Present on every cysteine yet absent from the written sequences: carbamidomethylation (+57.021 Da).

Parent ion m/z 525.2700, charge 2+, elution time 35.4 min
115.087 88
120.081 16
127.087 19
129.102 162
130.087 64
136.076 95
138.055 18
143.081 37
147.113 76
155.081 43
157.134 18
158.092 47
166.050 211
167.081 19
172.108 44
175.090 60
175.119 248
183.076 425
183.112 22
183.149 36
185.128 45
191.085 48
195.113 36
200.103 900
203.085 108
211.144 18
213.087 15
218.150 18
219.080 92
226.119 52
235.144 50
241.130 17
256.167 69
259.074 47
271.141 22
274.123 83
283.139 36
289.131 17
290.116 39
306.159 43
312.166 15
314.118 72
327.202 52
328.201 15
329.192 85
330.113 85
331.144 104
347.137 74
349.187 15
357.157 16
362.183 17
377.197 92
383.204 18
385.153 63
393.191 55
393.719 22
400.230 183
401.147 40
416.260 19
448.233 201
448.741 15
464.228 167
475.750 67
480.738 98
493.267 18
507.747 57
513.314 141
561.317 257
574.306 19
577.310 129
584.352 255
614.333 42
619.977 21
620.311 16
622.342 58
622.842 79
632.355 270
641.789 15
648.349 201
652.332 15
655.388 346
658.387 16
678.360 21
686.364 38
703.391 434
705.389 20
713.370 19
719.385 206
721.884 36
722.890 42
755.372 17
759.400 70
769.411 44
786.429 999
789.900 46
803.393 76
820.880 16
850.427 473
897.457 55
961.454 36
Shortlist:
1. AQM[Oxidation]AALAAMR	90%
Mass error: +9.2 ppm
Bond coverage: 8 of 9
Protein match: AT-rich interactive domain-containing protein 3A (ARID3A, Q99856)
Protein's organism: Homo sapiens
Measured neutral mass: 1048.525 Da
Matched peaks: y1-NH3 158.092; a2 172.108; y1 175.119; b2-NH3 183.076; b2 200.103; AAL internal 256.167; AAM internal 274.123; b3-CH4SO 283.139; y2-NH3 289.131; M[Oxidation]AA internal 290.116; y2 306.159; AALA internal 327.202; b3-NH3 330.113; b3 347.137; y3 377.197; b4-NH3 401.147; y4 448.233; prec-CH4SO²⁺ 493.267; y5 561.317; y6 632.355; y7-NH3 686.364; y7 703.391; y8-CH4SO 786.429; y8 850.427; y9-NH3 961.454

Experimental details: The sample analysed here came from Homo sapiens. Proteolysis: trypsin. Peptides were fragmented with HCD.